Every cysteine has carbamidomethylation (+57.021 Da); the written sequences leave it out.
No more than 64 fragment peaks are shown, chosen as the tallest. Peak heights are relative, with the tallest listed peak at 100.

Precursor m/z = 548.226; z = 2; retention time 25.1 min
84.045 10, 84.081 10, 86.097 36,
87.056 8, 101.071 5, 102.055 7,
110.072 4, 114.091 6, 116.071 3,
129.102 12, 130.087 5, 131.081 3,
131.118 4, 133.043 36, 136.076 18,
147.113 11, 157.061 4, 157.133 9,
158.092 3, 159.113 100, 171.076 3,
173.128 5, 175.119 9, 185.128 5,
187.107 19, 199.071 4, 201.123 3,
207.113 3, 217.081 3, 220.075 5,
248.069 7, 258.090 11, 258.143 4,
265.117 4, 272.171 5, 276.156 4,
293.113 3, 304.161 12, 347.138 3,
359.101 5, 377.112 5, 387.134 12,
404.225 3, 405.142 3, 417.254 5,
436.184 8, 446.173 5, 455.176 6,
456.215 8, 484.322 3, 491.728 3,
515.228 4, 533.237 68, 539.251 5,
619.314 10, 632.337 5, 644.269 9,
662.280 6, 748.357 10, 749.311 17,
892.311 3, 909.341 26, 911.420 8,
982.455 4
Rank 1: SVCSEPCEK (99%)
Molecular formula: C42H70N12O18S2 | Share of listed intensity explained: 66% | Bonds covered: 7 of 8 | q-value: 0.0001 | From protein: Metabotropic glutamate receptor 5 (Grm5, Q3UVX5) | Residues: 508-516 | Organism: Mus musculus | Order not fixed by the main ion series: S1-V2
Peak identities:
147.11  y1
276.16  y2
436.18  y3
533.24  y4
662.28  y5
749.31  y6
909.34  y7
455.18  y7²⁺
187.11  b2
347.14  b3
129.10  y1-H2O
130.09  y1-NH3
258.14  y2-H2O
515.23  y4-H2O
644.27  y5-H2O
892.31  y7-NH3
446.17  y7-H2O²⁺
159.11  a2
199.07  internal SE-H2O
217.08  internal SE
220.08  internal CS-CO
248.07  internal CS
258.09  internal PC
359.10  internal CSE-H2O
377.11  internal CSE
387.13  internal EPC
84.05  immonium E-H2O
84.08  immonium K-NH3
102.06  immonium E
133.04  immonium C(cam)

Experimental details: The sample was sourced from Mus musculus. The sample: genotype: wild type. The digest was prepared with trypsin. For these measurements the instrument was Q Exactive Plus and fragmentation was done by HCD.